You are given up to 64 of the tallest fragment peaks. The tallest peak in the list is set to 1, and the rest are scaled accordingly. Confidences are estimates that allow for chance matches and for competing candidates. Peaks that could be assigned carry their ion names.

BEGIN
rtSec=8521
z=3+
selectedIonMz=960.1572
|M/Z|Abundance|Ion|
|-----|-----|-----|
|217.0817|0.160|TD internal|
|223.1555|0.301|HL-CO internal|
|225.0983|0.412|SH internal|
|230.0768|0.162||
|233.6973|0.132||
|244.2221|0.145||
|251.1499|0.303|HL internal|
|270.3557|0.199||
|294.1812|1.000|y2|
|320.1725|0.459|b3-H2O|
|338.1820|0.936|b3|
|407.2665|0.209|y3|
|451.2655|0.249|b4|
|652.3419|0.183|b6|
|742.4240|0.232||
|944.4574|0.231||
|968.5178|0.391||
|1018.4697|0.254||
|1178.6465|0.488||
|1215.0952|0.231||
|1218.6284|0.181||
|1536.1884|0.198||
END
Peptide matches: {"ISHLSNLTM(+15.99)RPFTDEAGAQGDTLIFK": "tentative"}
Neutral mass: 2877.450 Da

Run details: Origin (species): Chlorobaculum tepidum TLS. Sample details: material: whole cell lysate; time: 40 hours post incubation. Protease: trypsin. The technique used to fragment the peptides was HCD.